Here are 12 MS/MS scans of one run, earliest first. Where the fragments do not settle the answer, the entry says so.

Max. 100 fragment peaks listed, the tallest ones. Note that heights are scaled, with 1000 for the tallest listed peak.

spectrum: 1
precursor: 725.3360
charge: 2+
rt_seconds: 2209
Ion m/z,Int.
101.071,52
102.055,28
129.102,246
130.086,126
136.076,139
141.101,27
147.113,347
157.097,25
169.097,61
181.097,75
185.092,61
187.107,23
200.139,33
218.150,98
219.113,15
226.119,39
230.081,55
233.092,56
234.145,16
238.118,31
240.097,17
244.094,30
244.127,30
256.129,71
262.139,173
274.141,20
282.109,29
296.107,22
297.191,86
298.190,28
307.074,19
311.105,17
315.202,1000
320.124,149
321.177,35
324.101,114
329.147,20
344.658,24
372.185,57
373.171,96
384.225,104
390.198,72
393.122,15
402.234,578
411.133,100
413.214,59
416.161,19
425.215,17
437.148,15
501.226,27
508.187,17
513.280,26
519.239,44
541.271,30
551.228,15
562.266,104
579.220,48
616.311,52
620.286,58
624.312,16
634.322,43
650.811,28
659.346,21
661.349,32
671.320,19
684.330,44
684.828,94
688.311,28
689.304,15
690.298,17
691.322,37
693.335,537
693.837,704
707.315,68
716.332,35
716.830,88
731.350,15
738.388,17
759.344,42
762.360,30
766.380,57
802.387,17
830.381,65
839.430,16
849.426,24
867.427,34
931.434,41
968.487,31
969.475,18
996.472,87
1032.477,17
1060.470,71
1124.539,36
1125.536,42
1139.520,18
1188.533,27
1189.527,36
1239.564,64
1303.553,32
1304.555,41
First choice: (+27.99)-IRDQM(+15.99)AATEQDK - 80%
Marked peaks:
101.071 → immonium Q
102.055 → immonium E
129.102 → y1-H2O
130.086 → y1-NH3
147.113 → y1
244.127 → y2-H2O
262.139 → y2
298.190 → b2
372.185 → y3-H2O
373.171 → y3-NH3
390.198 → y3
413.214 → b3
501.226 → y4-H2O
513.280 → a4
519.239 → y4
541.271 → b4
620.286 → y5
624.312 → b5-CH4SO
688.311 → b5
691.322 → y6
693.335 → precursor-CH4SO++
693.837 → precursor-CH4SO++ M+1
716.332 → precursor-H2O++
731.350 → a6
759.344 → b6
762.360 → y7
766.380 → b7-CH4SO
802.387 → a7
830.381 → b7
867.427 → b8-CH4SO
931.434 → b8
996.472 → b9-CH4SO
1032.477 → a9
1060.470 → b9
1188.533 → b10
1189.527 → b10 M+1
1239.564 → b11-CH4SO
1303.553 → b11
1304.555 → b11 M+1

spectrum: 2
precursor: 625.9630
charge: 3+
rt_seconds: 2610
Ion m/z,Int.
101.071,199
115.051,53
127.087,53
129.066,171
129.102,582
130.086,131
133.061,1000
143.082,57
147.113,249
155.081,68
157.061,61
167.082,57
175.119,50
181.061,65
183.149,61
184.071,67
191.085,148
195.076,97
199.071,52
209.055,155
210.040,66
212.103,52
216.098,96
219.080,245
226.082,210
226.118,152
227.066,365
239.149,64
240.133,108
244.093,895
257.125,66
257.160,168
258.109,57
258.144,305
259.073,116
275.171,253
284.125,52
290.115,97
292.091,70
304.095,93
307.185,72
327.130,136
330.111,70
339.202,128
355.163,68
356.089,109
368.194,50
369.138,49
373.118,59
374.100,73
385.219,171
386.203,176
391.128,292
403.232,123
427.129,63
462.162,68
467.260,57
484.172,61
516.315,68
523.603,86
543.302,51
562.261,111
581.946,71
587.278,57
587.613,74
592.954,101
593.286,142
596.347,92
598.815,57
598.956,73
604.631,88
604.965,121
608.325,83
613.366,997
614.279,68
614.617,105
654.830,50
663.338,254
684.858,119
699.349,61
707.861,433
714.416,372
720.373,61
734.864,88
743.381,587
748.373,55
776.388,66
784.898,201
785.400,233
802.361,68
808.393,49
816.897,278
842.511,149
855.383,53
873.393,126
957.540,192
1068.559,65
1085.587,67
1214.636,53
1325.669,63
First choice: DQM(+15.99)AAT(+27.99)EQDKTPLQQK - 90%
Modified residues: oxidation on M3 and formylation on T6
Organism: Mus musculus
Marked peaks:
101.071 → immonium Q
129.102 → y1-H2O
130.086 → y1-NH3
143.082 → int. AA
147.113 → y1
191.085 → int. M(+15.99)A-CO
216.098 → a2
219.080 → int. M(+15.99)A
226.082 → b2-H2O
227.066 → b2-NH3
244.093 → b2
257.125 → int. QQ
257.160 → y2-H2O
258.109 → int. EQ
258.144 → y2-NH3
275.171 → y2
290.115 → int. M(+15.99)AA
307.185 → y5++
327.130 → b3-CH4SO
339.202 → int. PLQ
373.118 → b3-H2O
374.100 → b3-NH3
385.219 → y3-H2O
386.203 → y3-NH3
391.128 → b3
403.232 → y3
462.162 → b4
467.260 → int. PLQQ
516.315 → y4
543.302 → y9++
596.347 → y5-NH3
598.815 → y10-H2O++
604.631 → precursor-CH4SO+++
604.965 → precursor-CH4SO+++ M+1
613.366 → y5
663.338 → y11-H2O++
699.349 → y12-NH3++
707.861 → y12++
714.416 → y6
734.864 → y13-NH3++
743.381 → y13++
784.898 → y14-CH4SO++
785.400 → y14-CH4SO++ M+1
808.393 → y14-NH3++
816.897 → y14++
842.511 → y7
957.540 → y8
1068.559 → y9-NH3
1085.587 → y9
1214.636 → y10
1325.669 → y11-H2O

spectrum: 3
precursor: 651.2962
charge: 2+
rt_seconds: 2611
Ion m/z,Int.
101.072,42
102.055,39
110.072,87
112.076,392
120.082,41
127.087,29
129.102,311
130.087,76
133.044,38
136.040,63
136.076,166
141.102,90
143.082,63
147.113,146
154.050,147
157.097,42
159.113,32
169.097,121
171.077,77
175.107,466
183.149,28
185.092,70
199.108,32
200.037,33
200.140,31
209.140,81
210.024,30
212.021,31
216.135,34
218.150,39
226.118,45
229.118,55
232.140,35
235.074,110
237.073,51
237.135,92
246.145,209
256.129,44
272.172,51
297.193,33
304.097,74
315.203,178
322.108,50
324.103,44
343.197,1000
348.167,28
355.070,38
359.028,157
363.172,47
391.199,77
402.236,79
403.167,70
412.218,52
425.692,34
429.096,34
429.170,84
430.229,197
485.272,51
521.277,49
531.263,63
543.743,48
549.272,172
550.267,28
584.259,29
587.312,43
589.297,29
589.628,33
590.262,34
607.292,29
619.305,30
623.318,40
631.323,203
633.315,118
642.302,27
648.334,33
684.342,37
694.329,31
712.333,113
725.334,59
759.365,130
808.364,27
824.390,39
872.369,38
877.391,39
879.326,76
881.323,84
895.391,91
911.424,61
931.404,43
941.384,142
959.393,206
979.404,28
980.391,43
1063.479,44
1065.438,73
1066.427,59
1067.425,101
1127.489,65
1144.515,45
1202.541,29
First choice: no reliable match

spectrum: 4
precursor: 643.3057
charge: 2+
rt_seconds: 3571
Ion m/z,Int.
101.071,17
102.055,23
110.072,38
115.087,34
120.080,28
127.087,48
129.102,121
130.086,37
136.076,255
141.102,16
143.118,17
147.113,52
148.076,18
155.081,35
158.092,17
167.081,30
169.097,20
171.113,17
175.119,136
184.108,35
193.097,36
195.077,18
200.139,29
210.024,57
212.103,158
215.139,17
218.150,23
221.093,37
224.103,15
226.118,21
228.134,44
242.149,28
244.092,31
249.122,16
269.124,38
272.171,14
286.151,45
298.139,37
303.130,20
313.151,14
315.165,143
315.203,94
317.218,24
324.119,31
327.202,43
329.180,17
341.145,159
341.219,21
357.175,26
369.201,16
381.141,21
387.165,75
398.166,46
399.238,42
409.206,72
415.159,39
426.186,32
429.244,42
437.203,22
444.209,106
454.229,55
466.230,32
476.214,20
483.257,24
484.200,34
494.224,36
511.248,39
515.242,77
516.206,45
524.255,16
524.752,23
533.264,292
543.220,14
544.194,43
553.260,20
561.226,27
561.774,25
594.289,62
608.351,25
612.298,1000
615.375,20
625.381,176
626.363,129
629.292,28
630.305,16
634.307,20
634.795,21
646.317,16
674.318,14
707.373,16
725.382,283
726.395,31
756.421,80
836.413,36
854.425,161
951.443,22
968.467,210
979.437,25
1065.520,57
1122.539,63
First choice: YGPNELPAEE(-18.01)GK - 75%; else YGPNELPAE(-18.01)EGK - 10%
Organism: Mus musculus
Marked peaks, assuming the first:
102.055 → immonium E
127.087 → int. GP-CO
129.102 → y1-H2O
130.086 → y1-NH3
136.076 → immonium Y
141.102 → int. PA-CO
147.113 → y1
155.081 → int. GP
169.097 → int. PA
184.108 → int. PN-CO
193.097 → a2
212.103 → int. PN
221.093 → b2
244.092 → int. NE
269.124 → int. GPN
298.139 → y3-NH3
315.165 → y3
341.145 → int. PNE
357.175 → int. NEL
398.166 → int. GPNE
415.159 → b4-NH3
444.209 → y4
454.229 → int. PNEL
515.242 → y5
524.255 → y10-H2O++
524.752 → y10-NH3++
533.264 → y10++
543.220 → b5-H2O
553.260 → y11-NH3++
561.226 → b5
561.774 → y11++
594.289 → y6-H2O
612.298 → y6
634.307 → precursor-H2O++
634.795 → precursor-NH3++
646.317 → a6
674.318 → b6
707.373 → y7-H2O
725.382 → y7
836.413 → y8-H2O
854.425 → y8
951.443 → y9-NH3
968.467 → y9
1065.520 → y10
1122.539 → y11

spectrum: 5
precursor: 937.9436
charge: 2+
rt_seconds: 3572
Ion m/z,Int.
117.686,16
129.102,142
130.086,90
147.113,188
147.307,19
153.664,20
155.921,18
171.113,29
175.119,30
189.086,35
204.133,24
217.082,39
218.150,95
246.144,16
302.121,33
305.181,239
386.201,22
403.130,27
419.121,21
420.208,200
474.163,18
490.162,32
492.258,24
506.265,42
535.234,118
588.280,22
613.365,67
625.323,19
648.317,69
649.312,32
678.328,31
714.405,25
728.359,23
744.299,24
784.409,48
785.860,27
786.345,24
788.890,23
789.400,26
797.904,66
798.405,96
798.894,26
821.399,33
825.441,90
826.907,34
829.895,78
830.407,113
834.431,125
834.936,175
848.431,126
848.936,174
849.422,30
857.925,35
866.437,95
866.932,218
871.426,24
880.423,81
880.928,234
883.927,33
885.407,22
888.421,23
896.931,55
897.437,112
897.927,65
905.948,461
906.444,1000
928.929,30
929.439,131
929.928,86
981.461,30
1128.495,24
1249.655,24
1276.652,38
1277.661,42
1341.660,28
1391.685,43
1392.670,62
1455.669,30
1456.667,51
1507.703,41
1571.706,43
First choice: DTPPK(+27.99)REEM(+15.99)VLDDSAK - 65%; else (+27.99)-DTPPKREEM(+15.99)VLDDSAK - 10%
Marked peaks, assuming the first:
129.102 → y1-H2O
130.086 → y1-NH3
147.113 → y1
189.086 → a2
217.082 → b2
218.150 → y2
305.181 → y3
420.208 → y4
535.234 → y5
648.317 → y6
785.860 → b13++
797.904 → y14-CH4SO++
798.405 → y14-CH4SO++ M+1
821.399 → y14-NH3++
829.895 → y14++
848.431 → y15-CH4SO++
848.936 → y15-CH4SO++ M+1
871.426 → y15-H2O++
880.423 → y15++
905.948 → precursor-CH4SO++
928.929 → precursor-H2O++
929.439 → precursor-NH3++
981.461 → b8
1128.495 → b9
1276.652 → b11-CH4SO
1277.661 → b11-CH4SO M+1
1391.685 → b12-CH4SO
1455.669 → b12
1456.667 → b12 M+1

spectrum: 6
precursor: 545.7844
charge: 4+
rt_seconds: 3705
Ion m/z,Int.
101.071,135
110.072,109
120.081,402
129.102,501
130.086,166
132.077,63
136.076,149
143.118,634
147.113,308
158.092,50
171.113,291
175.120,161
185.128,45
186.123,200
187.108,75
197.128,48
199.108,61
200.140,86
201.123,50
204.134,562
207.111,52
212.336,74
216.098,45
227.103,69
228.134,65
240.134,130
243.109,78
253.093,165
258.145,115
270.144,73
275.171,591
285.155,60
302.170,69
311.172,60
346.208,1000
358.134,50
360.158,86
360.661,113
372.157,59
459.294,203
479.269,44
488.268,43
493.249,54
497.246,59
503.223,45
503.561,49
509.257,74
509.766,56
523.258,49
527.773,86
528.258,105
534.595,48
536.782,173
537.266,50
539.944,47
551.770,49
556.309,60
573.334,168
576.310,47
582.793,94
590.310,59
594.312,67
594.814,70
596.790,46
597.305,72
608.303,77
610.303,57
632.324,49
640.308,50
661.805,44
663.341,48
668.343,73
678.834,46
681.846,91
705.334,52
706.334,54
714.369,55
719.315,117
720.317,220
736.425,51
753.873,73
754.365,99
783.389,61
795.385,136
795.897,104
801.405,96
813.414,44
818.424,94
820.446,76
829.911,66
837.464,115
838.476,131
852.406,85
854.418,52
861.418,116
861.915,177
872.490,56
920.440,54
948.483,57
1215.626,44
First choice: AVNQDKK(+57.02)NM(+15.99)LFSGTNIAAGK - 35%; else AVNQDK(+57.02)KNM(+15.99)LFSGTNIAAGK - 35%; else AVNQD(+57.02)KKNM(+15.99)LFSGTNIAAGK - 5%
Marked peaks, assuming the first:
101.071 → immonium Q
120.081 → immonium F
129.102 → y1-H2O
130.086 → y1-NH3
143.118 → a2
147.113 → y1
171.113 → b2
185.128 → int. IA
186.123 → y2-H2O
187.108 → y2-NH3
200.140 → int. NI-CO
204.134 → y2
216.098 → int. TN
228.134 → int. NI
243.109 → int. NQ
258.145 → y3-NH3
275.171 → y3
285.155 → b3
346.208 → y4
358.134 → int. NQD
459.294 → y5
551.770 → b9++
556.309 → y6-NH3
573.334 → y6
681.846 → b11++
753.873 → b13++
795.385 → b14-H2O++
801.405 → y9-NH3
852.406 → b15-H2O++
861.418 → b15++
861.915 → b15++ M+1
948.483 → y17++
1215.626 → b10

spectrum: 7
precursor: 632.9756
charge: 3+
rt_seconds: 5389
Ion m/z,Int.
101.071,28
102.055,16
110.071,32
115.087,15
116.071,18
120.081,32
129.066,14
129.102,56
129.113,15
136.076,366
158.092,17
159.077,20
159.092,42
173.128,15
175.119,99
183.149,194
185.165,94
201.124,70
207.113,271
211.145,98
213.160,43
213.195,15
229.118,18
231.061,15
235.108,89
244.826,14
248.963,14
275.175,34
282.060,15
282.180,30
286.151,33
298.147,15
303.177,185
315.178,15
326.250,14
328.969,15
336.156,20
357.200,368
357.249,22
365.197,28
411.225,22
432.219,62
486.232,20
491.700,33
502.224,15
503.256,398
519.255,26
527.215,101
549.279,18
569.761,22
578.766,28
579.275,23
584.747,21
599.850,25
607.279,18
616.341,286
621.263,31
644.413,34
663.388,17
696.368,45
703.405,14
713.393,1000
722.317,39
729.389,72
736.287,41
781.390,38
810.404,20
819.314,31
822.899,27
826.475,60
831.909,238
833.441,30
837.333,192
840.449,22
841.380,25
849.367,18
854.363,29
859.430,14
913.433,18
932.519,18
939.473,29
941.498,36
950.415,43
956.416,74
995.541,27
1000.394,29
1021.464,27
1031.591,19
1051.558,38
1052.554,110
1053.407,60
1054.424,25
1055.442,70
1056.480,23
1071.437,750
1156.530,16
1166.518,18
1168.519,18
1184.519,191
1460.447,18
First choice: unidentified

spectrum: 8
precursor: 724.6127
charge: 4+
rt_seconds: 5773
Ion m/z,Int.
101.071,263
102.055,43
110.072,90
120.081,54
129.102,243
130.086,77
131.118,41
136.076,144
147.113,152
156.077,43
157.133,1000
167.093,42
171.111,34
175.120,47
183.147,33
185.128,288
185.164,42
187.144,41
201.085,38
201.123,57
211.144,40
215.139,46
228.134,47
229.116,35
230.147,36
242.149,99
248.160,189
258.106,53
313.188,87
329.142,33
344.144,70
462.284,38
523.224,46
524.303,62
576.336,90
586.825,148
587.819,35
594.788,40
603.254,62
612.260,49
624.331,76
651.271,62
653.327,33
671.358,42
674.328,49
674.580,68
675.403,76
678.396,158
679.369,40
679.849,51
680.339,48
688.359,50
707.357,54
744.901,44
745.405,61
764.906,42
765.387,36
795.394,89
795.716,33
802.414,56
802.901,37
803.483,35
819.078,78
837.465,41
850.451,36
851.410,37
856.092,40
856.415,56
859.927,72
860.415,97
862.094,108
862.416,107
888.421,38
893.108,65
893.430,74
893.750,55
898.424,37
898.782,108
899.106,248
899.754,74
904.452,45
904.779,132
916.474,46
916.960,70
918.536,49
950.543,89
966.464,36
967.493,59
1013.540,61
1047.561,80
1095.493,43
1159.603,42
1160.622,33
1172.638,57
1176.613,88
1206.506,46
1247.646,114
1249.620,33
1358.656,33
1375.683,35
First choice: ALQEAH(+57.02)QQTLDDLQAEEDKVNTLTK - 55%; else ALQE(+57.02)AHQQTLDDLQAEEDKVNTLTK - 15%
Marked peaks, assuming the first:
101.071 → immonium Q
102.055 → immonium E
110.072 → immonium H
129.102 → y1-H2O
130.086 → y1-NH3
147.113 → y1
157.133 → a2
185.128 → b2
187.144 → int. TL-CO
215.139 → int. TL
230.147 → y2-H2O
242.149 → int. LQ
248.160 → y2
313.188 → b3
344.144 → int. LDD
462.284 → y4
523.224 → int. QEAH(+57.02)
576.336 → y5
624.331 → y11++
675.403 → y6
679.849 → y12-NH3++
688.359 → y12++
707.357 → b6
744.901 → y13++
745.405 → y13++ M+1
802.414 → y14++
851.410 → b15-H2O++
859.927 → y15++
860.415 → b15++
904.452 → y23+++
904.779 → y23+++ M+1
916.474 → y16++
918.536 → y8
1047.561 → y9
1159.603 → b10-H2O
1176.613 → y10
1247.646 → y11
1358.656 → y12-NH3
1375.683 → y12

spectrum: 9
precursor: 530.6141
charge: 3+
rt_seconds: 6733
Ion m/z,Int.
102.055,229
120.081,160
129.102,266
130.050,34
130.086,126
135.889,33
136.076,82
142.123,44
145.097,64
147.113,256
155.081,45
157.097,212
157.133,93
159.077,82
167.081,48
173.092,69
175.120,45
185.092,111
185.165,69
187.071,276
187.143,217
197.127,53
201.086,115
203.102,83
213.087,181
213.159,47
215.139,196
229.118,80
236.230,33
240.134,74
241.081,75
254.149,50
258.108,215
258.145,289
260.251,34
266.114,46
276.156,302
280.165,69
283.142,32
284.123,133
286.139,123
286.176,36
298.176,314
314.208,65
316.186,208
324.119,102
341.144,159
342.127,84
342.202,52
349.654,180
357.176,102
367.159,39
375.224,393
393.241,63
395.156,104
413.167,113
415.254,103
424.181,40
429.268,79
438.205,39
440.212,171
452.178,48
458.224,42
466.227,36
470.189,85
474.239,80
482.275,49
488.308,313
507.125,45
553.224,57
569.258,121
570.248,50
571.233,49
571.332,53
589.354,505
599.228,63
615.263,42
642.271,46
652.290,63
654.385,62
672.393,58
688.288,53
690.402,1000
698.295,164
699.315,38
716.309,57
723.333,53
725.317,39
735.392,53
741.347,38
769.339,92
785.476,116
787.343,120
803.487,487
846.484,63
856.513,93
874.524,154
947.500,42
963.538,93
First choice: VGEATET(+27.99)ALTTLVEK - 85%
Modified residues: formylation on T7
Organism: Mus musculus
Marked peaks:
102.055 → immonium E
129.102 → a2
130.086 → y1-NH3
145.097 → int. AT-CO
147.113 → y1
155.081 → int. AT-H2O
157.097 → b2
159.077 → int. GE-CO
173.092 → int. AT
185.092 → int. TT-H2O
185.165 → int. LV-CO
187.071 → int. GE
187.143 → int. LT-CO
197.127 → int. LT-H2O
201.086 → int. EA
203.102 → int. TT
213.159 → int. LV
215.139 → int. LT
229.118 → int. VE
258.108 → int. GEA
258.145 → a3
276.156 → y2
286.139 → b3
286.176 → y5-H2O++
298.176 → int. LTT-H2O
314.208 → int. TLV
316.186 → int. LTT
342.202 → int. LVE
357.176 → b4
375.224 → y3
393.241 → y7-H2O++
415.254 → int. TTLV
429.268 → int. LTTL
440.212 → b5-H2O
458.224 → b5
488.308 → y4
569.258 → b6-H2O
589.354 → y5
672.393 → y6-H2O
690.402 → y6
698.295 → b7-H2O
716.309 → b7
769.339 → b8-H2O
785.476 → y7-H2O
787.343 → b8
803.487 → y7
856.513 → y8-H2O
874.524 → y8

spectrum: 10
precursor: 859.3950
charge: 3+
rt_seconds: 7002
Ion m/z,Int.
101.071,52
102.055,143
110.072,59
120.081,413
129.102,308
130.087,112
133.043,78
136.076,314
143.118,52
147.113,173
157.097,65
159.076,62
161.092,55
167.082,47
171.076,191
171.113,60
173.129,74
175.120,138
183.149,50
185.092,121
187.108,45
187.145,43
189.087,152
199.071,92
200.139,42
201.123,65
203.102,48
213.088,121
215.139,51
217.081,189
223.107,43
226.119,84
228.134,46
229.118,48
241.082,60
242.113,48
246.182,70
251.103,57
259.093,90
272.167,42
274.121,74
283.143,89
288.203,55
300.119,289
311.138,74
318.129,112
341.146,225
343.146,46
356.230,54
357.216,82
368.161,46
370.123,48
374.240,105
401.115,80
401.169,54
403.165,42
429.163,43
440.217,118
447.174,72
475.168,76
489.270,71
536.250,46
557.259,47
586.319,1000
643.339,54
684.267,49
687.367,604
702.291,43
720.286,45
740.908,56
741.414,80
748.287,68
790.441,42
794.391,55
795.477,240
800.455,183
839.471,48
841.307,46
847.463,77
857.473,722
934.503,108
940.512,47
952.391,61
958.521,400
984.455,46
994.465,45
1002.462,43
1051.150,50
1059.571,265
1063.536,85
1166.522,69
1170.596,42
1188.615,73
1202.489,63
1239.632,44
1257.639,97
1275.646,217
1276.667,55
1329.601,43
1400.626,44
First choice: STEEC(+57.02)LS(+27.99)YFGVSETTGLTPDQVK - 80%
Marked peaks:
101.071 → immonium Q
102.055 → immonium E
120.081 → immonium F
129.102 → y1-H2O
130.087 → y1-NH3
133.043 → immonium C(cam)
136.076 → immonium Y
143.118 → int. GL-CO
147.113 → y1
157.097 → int. GV
159.076 → int. TG
161.092 → a2
171.076 → b2-H2O
171.113 → int. GL
185.092 → int. PD-CO
187.108 → int. VS
187.145 → int. LT-CO
189.087 → b2
199.071 → int. SE-H2O
200.139 → int. QV-CO
201.123 → int. LS(+27.99)-CO
203.102 → int. TT
213.088 → int. PD
215.139 → int. LT
217.081 → int. SE
228.134 → int. QV
229.118 → int. LS(+27.99)
241.082 → int. EE-H2O
246.182 → y2
259.093 → int. EE
274.121 → int. C(+57.02)L
283.143 → int. YF-CO
300.119 → b3-H2O
311.138 → int. YF
318.129 → b3
341.146 → int. PDQ
356.230 → y3-H2O
357.216 → y3-NH3
368.161 → int. YFG
374.240 → y3
403.165 → int. EC(+57.02)L
429.163 → b4-H2O
440.217 → int. PDQV
447.174 → b4
489.270 → y4
586.319 → y5
687.367 → y6
720.286 → b6
800.455 → y7
839.471 → y8-H2O
857.473 → y8
940.512 → y9-H2O
958.521 → y9
1059.571 → y10
1170.596 → y11-H2O
1188.615 → y11
1257.639 → y12-H2O
1275.646 → y12

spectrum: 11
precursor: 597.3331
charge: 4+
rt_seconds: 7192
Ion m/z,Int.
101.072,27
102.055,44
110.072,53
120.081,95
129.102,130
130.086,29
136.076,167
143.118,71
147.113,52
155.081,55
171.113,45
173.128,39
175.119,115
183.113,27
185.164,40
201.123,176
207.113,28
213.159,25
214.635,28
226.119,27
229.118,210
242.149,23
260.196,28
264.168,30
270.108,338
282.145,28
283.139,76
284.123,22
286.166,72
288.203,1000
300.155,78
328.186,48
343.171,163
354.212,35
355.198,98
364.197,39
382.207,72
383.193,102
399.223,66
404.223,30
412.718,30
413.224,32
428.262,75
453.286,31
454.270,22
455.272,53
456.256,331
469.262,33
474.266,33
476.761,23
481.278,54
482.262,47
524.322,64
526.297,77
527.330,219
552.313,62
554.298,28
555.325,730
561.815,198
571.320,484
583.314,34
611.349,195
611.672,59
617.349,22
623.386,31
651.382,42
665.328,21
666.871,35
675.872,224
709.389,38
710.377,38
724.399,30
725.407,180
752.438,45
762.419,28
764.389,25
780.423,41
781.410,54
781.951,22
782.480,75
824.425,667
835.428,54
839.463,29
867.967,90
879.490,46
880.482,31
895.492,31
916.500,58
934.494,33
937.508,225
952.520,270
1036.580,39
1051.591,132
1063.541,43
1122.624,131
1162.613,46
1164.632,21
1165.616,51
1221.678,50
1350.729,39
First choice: ARDIVPGDIVEVAVGD(-18.01)KVPADIR - 45%; else ARDIVPGDIVEVAVGD(-18.01)KVPADLR - 45%
Marked peaks, assuming the first:
102.055 → immonium E
143.118 → int. VA-CO
155.081 → int. PG
171.113 → int. VA
175.119 → y1
185.164 → int. IV-CO
201.123 → int. DI-CO
213.159 → int. IV
226.119 → int. D(-18.01)K
229.118 → int. DI
270.108 → int. PGD
282.145 → int. EVA-H2O
283.139 → int. GD(-18.01)K
284.123 → int. PAD
286.166 → y5++
288.203 → y2
300.155 → int. EVA
328.186 → int. DIV
343.171 → b3
355.198 → b7++
382.207 → int. VGD(-18.01)K
383.193 → int. PGDI
399.223 → int. VEVA
412.718 → b8++
413.224 → b8++ M+1
428.262 → a4
456.256 → b4
469.262 → b9++
474.266 → y4
476.761 → y9++
482.262 → int. PGDIV
526.297 → y10++
527.330 → a5
554.298 → y5-NH3
555.325 → b5
561.815 → y11++
571.320 → y5
583.314 → b11++
611.349 → y12++
666.871 → y13-H2O++
675.872 → y13++
709.389 → b7
725.407 → y14++
781.951 → y15++
824.425 → b8
839.463 → y16++
867.967 → y17++
895.492 → y8
916.500 → y18++
937.508 → b9
952.520 → y9
1036.580 → b10
1051.591 → y10
1122.624 → y11
1165.616 → b11
1221.678 → y12
1350.729 → y13

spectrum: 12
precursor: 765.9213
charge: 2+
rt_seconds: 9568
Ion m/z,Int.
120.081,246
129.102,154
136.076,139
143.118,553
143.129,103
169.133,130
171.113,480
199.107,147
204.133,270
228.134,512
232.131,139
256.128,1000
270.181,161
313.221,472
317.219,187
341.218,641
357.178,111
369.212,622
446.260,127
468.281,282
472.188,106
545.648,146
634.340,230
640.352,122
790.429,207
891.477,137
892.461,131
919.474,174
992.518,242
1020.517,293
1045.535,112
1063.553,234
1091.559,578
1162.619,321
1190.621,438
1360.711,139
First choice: unknown

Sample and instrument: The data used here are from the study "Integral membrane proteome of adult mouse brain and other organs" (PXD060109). Taxon: Mus musculus. Sample conditions: genotype: wild type; material: skeletal muscle; extract: integral membrane fraction (carbonate-extracted); time: adult. Proteolysis: trypsin.